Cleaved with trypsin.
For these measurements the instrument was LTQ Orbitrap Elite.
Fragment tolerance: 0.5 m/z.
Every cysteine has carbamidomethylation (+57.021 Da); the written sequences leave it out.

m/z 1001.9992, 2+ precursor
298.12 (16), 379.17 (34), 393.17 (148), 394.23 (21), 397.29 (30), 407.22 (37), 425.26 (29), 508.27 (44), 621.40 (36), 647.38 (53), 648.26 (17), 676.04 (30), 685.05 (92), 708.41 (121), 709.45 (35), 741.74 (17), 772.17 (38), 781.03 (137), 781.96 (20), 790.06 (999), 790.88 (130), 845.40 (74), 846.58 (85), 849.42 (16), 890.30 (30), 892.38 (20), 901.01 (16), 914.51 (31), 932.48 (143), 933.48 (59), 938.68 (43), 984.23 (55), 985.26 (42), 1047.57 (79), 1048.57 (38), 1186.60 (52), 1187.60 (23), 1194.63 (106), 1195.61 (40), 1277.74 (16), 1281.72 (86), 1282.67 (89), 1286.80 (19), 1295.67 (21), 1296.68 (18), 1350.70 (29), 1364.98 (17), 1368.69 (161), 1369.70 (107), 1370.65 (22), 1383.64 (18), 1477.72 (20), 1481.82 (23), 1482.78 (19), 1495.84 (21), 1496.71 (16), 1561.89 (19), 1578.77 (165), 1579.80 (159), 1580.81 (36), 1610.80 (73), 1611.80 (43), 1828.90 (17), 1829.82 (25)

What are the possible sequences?
(pyro)-QLSIPLSSFDSHSLDFAR, probability 99%

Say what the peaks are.
y14++ (790.06), y14 (1578.77), y12 (1368.69), y14 iso1 (1579.80), y3 (393.17), y8 (932.48), y14-H2O++ (781.03), y6 (708.41), y12 iso1 (1369.70), y10 (1194.63), y12++ (685.05), y11 (1281.72), y15++ (846.58), y9 (1047.57), y7 (845.40), b15 (1610.80), y8 iso1 (933.48), y4 (508.27), b15 iso1 (1611.80), y10 iso1 (1195.61), y9 iso1 (1048.57), b4-H2O (407.22), y5 (621.40), y6 iso1 (709.45), y8-H2O (914.51), a4 (397.29), b4 (425.26), y12-H2O (1350.70), y13 (1481.82), b12 (1295.67), y3 iso1 (394.23), b14 (1495.84), b14-H2O (1477.72), y13 iso1 (1482.78), b12 iso1 (1296.68), b17 (1828.90), b12-H2O (1277.74), b14 iso1 (1496.71)

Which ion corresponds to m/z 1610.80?
The peak at m/z 1610.80 belongs to b15, i.e. the first 15 residues (QLSIPLSSFDSHSLD), charge 1+.

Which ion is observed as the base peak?
The ion y14++ accounts for m/z 790.06: the last 14 residues (PLSSFDSHSLDFAR), charge 2+.

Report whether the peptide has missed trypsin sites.
No.